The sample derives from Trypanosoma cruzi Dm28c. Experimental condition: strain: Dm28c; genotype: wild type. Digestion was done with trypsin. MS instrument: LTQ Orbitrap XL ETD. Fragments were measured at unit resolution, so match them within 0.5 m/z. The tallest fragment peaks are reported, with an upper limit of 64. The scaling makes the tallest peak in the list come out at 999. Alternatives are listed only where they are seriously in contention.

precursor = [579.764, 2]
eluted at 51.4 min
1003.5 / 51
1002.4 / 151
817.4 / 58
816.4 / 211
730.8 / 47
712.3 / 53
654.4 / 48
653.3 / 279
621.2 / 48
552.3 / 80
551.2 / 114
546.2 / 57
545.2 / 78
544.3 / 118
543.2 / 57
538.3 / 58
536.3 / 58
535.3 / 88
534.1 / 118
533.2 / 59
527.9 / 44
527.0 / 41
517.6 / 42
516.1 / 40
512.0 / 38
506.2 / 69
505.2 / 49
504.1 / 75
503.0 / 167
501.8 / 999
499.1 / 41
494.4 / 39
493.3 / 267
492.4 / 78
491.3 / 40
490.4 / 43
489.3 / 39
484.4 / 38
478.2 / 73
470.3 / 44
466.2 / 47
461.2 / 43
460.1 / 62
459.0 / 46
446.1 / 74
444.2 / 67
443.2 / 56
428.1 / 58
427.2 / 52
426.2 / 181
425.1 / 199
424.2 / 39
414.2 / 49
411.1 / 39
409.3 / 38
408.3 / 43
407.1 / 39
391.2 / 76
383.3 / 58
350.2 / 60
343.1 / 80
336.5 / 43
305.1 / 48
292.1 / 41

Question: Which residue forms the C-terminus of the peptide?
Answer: R = arginine.

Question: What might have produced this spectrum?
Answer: GVWYDFSER - very high, 99%

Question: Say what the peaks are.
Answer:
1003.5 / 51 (y7 isotope)
1002.4 / 151 (y7)
817.4 / 58 (y6 isotope)
816.4 / 211 (y6)
730.8 / 47 (unknown)
712.3 / 53 (unknown)
654.4 / 48 (y5 isotope)
653.3 / 279 (y5)
621.2 / 48 (b5)
552.3 / 80 (unknown)
551.2 / 114 (y8++)
546.2 / 57 (unknown)
545.2 / 78 (unknown)
544.3 / 118 (unknown)
543.2 / 57 (unknown)
538.3 / 58 (y4)
536.3 / 58 (unknown)
535.3 / 88 (unknown)
534.1 / 118 (unknown)
533.2 / 59 (unknown)
527.9 / 44 (unknown)
527.0 / 41 (unknown)
517.6 / 42 (unknown)
516.1 / 40 (unknown)
512.0 / 38 (unknown)
506.2 / 69 (b4)
505.2 / 49 (unknown)
504.1 / 75 (unknown)
503.0 / 167 (unknown)
501.8 / 999 (y7++)
499.1 / 41 (unknown)
494.4 / 39 (unknown)
493.3 / 267 (unknown)
492.4 / 78 (unknown)
491.3 / 40 (unknown)
490.4 / 43 (unknown)
489.3 / 39 (unknown)
484.4 / 38 (unknown)
478.2 / 73 (a4)
470.3 / 44 (unknown)
466.2 / 47 (unknown)
461.2 / 43 (unknown)
460.1 / 62 (unknown)
459.0 / 46 (unknown)
446.1 / 74 (unknown)
444.2 / 67 (unknown)
443.2 / 56 (unknown)
428.1 / 58 (unknown)
427.2 / 52 (unknown)
426.2 / 181 (unknown)
425.1 / 199 (unknown)
424.2 / 39 (unknown)
414.2 / 49 (unknown)
411.1 / 39 (unknown)
409.3 / 38 (unknown)
408.3 / 43 (unknown)
407.1 / 39 (unknown)
391.2 / 76 (y3)
383.3 / 58 (unknown)
350.2 / 60 (unknown)
343.1 / 80 (b3)
336.5 / 43 (unknown)
305.1 / 48 (unknown)
292.1 / 41 (unknown)